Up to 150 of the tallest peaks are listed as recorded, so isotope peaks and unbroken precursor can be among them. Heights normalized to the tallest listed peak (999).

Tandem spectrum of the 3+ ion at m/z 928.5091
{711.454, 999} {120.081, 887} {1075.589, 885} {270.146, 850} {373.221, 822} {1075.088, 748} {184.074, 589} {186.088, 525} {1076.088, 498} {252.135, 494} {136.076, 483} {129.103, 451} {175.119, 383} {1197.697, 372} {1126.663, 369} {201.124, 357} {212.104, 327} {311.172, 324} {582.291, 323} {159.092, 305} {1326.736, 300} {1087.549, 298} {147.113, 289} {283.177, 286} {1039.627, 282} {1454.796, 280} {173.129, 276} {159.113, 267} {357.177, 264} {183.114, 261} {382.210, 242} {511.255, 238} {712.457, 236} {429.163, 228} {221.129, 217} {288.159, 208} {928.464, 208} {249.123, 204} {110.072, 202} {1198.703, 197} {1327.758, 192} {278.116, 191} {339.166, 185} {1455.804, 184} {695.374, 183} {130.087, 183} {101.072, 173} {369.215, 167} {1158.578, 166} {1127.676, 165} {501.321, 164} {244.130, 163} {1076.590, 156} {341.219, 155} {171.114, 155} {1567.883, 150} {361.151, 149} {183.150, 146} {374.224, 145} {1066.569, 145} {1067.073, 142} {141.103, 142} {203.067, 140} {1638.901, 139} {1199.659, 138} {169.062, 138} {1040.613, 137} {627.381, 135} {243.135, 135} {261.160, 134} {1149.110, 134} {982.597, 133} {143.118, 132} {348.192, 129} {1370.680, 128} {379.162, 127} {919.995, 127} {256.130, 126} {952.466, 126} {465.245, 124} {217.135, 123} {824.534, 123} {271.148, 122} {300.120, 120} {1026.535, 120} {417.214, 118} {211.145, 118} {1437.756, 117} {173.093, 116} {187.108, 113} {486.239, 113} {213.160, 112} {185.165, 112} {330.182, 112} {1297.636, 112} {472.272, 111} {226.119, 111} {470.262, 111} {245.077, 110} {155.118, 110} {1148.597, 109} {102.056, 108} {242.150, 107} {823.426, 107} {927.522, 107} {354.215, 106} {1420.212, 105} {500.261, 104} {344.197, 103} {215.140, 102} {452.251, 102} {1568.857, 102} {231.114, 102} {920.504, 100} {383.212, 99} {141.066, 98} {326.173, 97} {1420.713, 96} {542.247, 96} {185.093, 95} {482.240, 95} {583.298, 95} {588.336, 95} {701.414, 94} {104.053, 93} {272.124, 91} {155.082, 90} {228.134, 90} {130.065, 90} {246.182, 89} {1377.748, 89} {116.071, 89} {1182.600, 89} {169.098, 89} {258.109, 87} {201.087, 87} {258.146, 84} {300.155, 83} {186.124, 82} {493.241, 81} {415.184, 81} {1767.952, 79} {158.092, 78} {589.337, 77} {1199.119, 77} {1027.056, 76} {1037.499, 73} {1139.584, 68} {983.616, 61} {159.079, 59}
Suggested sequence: LSSVTFPGGVAEALQEASGGTLPLKPTR
P(correct): 0.90
Formula: C123H203N33O40 | Error: +6.8 ppm | Backbone bonds with an ion: 18 of 27 | Source protein: HAD-superfamily hydrolase (cut-1, V5IM63) | Position in protein: 129-156 | Taxon: Neurospora crassa | Stretches of unproven order: L1-S2, V4-F6, P7-V10, G20-T21, P23-L24, P26-T27
Peak labels: y1 +R (175.119) | y3 +PT (373.221) | y4 +K (501.321) | y6 +PL (711.454) | y7 +L (824.534) | y9 +GT (982.597) | y10 +G (1039.627) | y11 +S (1126.663) | y12 +A (1197.697) | y13 +E (1326.736) | y14 +Q (1454.796) | y15 +L (1567.883) | y16 +A (1638.901) | y17 +E (1767.952) | y18++ +A (919.995) | y22++ (1075.088) | b2 +LS (201.124) | b3 +S (288.159) | y1-NH3 (158.092) | y14-NH3 (1437.756) | y22-NH3++ (1066.569) | b2-H2O (183.114) | b3-H2O (270.146) | b4-H2O (369.215) | b5-H2O (470.262) | a2 (173.129) | PGG internal (212.104) | GVA internal (228.134) | AEA internal (272.124) | VAE internal (300.155) | PGGV internal (311.172) | VTF-H2O internal (330.182) | VTF internal (348.192) | GVAE internal (357.177) | PGGVA internal (382.210) | PGGVAE internal (511.255) | immonium Q (101.072) | immonium E (102.056) | immonium F (120.081) | b3-H2O isotope (271.148) | y3 isotope (374.224) | PGGVA internal isotope (383.212) | y6 isotope (712.457) | y18++ isotope (920.504) | y22-NH3++ isotope (1067.073) | y22++ isotope (1075.589) | y22++ 2nd isotope (1076.088) | y22++ 3rd isotope (1076.590) | y11 isotope (1127.676) | y12 isotope (1198.703) | y14 isotope (1455.804)

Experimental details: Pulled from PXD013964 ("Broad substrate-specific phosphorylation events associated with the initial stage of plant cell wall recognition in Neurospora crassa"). The sample derives from Neurospora crassa. Protease for the digest: trypsin. The measurements were made on Q Exactive.